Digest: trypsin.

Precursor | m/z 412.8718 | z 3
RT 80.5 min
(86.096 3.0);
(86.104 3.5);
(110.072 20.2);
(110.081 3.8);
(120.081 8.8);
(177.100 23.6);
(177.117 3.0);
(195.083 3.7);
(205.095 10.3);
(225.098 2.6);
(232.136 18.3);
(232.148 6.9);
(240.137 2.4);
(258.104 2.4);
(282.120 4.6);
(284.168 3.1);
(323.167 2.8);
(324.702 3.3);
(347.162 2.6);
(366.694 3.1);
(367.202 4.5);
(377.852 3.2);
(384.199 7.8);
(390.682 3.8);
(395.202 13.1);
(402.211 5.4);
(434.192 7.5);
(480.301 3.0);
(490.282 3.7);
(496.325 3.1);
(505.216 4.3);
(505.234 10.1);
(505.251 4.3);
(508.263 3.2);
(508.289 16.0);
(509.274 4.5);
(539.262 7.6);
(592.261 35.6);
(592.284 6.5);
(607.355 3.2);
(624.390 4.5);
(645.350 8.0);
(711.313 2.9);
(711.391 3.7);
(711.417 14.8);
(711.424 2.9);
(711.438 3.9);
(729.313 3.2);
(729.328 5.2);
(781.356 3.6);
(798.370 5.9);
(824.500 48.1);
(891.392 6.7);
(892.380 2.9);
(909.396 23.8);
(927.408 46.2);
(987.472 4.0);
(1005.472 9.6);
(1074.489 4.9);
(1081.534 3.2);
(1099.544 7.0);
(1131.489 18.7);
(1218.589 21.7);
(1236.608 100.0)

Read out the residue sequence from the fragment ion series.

Precursor at m/z 412.8718 and 3+, hence neutral mass 1235.594 Da.

y series read C-terminus first; origin at water plus a proton (19.018):
y2 232.136: +213.118 = a gap that may be G + R, or N + V (this step gives no order)
y3 347.162: +115.026 = D
y4 434.192: +87.030 = S
y5 505.234: +71.042 = A
y6 592.261: +87.027 = S
y7 729.328: +137.067 = H
y? 1099.544: +370.216 = an open gap
Delta mass, final y ion to intact peptide (MH+): 137.06 = H

We read the b series from the N-terminus, starting from a proton (1.007):
b? 282.120: +281.113 = an open gap
b? 395.202: +113.082 = L/I
b? 508.289: +113.087 = L/I
b? 645.350: +137.061 = H
b? 1005.472: +360.122 = an open gap
Taking water and the last b ion from MH+ leaves 213.12 = a gap that may be G + R, or N + V (this step gives no order)

b 282.120 plus y 1099.544 differs from the neutral mass plus two protons by 144.06 = a gap that may be G + S (this step gives no order)

These singly charged ions give only part of the sequence: H<144.06>LLHSASD<213.118>. Mass does not tell L from I, so L stands for either.

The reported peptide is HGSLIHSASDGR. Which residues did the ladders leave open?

144.06 Da is GS, whose residues add up to 144.053.
213.118 Da is GR, whose residues add up to 213.123.
Its calculated mass is 1235.601 Da, and the precursor gives 1235.594.

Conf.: 99%
Assignments: 86.096: imm. L/I, 110.072: imm. H, 232.136: y(2), 282.120: b(3), 347.162: y(3), 366.694: b(7)(2+), 395.202: b(4), 402.211: b(8)(2+), 434.192: y(4), 490.282: b(5)-H2O, 505.234: y(5), 508.289: b(5), 592.261: y(6), 645.350: b(6), 711.313: y(7)-H2O, 729.328: y(7), 987.472: b(10)-H2O, 1005.472: b(10), 1081.534: y(11)-H2O, 1099.544: y(11), 1236.608: prec